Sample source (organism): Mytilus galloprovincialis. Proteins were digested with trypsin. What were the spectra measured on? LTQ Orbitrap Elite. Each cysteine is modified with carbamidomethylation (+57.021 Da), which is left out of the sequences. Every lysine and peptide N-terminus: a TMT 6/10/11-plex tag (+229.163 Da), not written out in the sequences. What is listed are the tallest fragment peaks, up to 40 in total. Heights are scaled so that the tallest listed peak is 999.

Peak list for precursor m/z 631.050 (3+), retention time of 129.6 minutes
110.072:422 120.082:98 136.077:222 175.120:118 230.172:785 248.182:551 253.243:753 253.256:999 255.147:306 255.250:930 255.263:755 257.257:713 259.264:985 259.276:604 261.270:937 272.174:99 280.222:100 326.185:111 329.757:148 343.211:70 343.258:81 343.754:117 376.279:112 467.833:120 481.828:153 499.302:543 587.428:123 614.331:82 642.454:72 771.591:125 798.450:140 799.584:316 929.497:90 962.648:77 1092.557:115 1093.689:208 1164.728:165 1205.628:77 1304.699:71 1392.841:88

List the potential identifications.
  KVLYMAIDGVAPR: high, 99%

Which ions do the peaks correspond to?
136.077 (Imm-Y), 175.120 (y1), 230.172 (whole tag), 255.147 (y2-NH3), 272.174 (y2), 326.185 (y3-NH3), 343.211 (y3), 343.754 (b2++), 481.828 (b4++), 499.302 (y5), 587.428 (b1), 614.331 (y6), 771.591 (a3), 798.450 (y8), 799.584 (b3), 929.497 (y9), 962.648 (b4), 1092.557 (y10), 1093.689 (b5), 1164.728 (b6), 1304.699 (y12), 1392.841 (b8)

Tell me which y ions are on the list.
y1, y2, y3, y5, y6, y8, y9, y10 and y12.

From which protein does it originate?
5'-3' exoribonuclease (MGAL_10B029655, A0A8B6HRC5), residues 96 to 108.

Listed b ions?
b1, b2, b3, b4, b5, b6 and b8.

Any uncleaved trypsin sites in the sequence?
Missed after K1; count 1.